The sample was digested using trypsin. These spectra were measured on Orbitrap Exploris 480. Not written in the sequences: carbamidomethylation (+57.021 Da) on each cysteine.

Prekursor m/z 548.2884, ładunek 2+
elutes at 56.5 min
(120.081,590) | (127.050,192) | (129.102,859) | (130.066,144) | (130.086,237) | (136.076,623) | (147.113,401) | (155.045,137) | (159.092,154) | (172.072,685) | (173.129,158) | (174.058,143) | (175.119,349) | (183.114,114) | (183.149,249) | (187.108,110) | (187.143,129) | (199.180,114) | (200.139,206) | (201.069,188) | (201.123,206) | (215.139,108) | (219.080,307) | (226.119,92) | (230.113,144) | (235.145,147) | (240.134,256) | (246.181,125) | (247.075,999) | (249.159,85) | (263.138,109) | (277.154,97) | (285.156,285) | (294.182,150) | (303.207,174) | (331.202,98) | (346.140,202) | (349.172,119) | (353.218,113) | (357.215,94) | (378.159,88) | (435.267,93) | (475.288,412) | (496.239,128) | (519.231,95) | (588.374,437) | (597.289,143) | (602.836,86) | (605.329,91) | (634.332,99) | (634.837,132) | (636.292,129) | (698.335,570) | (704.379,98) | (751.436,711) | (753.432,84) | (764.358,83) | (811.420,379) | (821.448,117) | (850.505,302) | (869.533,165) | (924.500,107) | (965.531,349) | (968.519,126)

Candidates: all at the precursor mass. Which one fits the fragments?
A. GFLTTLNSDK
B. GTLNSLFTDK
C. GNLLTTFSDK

C, that is, GNLLTTFSDK.

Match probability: 99%
Annotation:
- 147.113: y1+
- 349.172: y3+
- 496.239: y4+
- 597.289: y5+
- 698.335: y6+
- 811.420: y7+
- 924.500: y8+
- 172.072: b2+
- 285.156: b3+
- 129.102: y1-H2O+
- 130.086: y1-NH3+
- 155.045: b2-NH3+
- 120.081: F immonium